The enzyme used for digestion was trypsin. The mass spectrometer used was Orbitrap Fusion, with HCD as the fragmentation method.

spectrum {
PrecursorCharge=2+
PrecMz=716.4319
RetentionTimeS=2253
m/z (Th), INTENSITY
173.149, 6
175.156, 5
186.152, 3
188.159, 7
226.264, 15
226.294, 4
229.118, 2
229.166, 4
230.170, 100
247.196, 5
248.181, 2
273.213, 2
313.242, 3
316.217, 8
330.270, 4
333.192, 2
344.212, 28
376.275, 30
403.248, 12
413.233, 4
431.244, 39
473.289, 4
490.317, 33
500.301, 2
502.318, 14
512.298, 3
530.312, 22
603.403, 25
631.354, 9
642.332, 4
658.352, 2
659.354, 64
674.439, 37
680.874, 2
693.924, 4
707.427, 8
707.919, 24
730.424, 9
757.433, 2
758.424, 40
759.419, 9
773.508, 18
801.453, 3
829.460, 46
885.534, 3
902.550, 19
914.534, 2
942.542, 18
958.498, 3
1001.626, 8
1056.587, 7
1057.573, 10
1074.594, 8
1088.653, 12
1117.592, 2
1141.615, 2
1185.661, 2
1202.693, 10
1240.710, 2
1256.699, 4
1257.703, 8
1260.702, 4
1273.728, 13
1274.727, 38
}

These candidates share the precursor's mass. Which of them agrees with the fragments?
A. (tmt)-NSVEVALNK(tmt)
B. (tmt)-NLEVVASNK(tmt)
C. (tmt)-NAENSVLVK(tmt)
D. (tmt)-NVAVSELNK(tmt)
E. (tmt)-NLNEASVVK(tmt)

A fits best. The number of matched b and y ions is 16 for A, 6 for B, 4 for C, 8 for D and 4 for E.

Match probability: 0.99
Annotated peaks:
| m/z | ion |
|---|---|
| 376.275 | y1 |
| 490.317 | y2 |
| 603.403 | y3 |
| 674.439 | y4 |
| 773.508 | y5 |
| 902.550 | y6 |
| 1001.626 | y7 |
| 1088.653 | y8 |
| 344.212 | b1 |
| 431.244 | b2 |
| 530.312 | b3 |
| 659.354 | b4 |
| 758.424 | b5 |
| 829.460 | b6 |
| 942.542 | b7 |
| 1056.587 | b8 |
| 473.289 | y2-NH3 |
| 413.233 | b2-H2O |
| 512.298 | b3-H2O |
| 642.332 | b4-NH3 |
| 316.217 | a1 |
| 403.248 | a2 |
| 502.318 | a3 |
| 730.424 | a5 |
| 707.427 | p-H2O^2 |
| 707.919 | p-NH3^2 |
| 229.118 | internal VE |
| 230.170 | tag ion |